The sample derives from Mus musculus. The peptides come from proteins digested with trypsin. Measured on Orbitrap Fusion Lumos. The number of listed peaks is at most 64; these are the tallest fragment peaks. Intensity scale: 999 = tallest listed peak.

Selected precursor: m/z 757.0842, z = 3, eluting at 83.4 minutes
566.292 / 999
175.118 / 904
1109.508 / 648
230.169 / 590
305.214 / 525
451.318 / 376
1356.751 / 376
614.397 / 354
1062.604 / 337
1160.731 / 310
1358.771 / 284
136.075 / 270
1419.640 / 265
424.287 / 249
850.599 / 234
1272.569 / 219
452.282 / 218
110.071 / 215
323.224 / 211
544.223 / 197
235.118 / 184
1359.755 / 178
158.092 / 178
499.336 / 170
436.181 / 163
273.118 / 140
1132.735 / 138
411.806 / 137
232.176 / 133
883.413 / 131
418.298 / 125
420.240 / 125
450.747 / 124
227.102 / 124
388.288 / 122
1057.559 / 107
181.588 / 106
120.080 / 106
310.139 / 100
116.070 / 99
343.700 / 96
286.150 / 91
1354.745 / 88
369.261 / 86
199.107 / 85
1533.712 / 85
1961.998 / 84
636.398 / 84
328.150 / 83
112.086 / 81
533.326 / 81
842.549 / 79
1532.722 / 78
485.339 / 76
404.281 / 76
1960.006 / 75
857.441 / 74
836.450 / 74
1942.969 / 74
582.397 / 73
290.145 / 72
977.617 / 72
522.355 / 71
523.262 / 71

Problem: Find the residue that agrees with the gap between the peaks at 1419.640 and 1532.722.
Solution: The two peaks differ by 113.082; this matches leucine or isoleucine (L/I), residue mass 113.084.

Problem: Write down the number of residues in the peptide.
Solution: Peptide length = 13 residues.

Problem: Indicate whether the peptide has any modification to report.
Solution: Yes. The peptide carries the following: a TMTpro tag on the N-terminus and a TMTpro tag on K1.

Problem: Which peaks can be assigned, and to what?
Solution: 112.09 immonium R-NH3, 120.08 immonium F, 136.08 immonium Y, 158.09 y1-NH3, 175.12 y1, 199.11 internal PE-CO, 227.10 internal PE, 273.12 y2-NH3, 290.15 y2, 305.21 whole tag, 310.14 internal PET-H2O, 328.15 internal PET, 369.26 b1^2, 436.18 y3-NH3, 499.34 b3^2, 544.22 internal PETTD, 566.29 y4, 850.60 b2, 883.41 y7, 1109.51 y9, 1132.74 a4, 1160.73 b4, 1272.57 y10, 1419.64 y11, 1532.72 y12, 1533.71 y12+i

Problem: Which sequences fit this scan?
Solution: [TMTpro]-K[TMTpro]IFYPETTDIYDR (confidence 0.99)

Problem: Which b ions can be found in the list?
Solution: b1, b2, b3 and b4.

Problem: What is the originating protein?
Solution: Ras GTPase-activating-like protein IQGAP1 (Iqgap1, Q9JKF1), residues 130 to 142 (shared; other genes: 1).

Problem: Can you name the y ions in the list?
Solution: y1, y2, y4, y7, y9, y10, y11 and y12.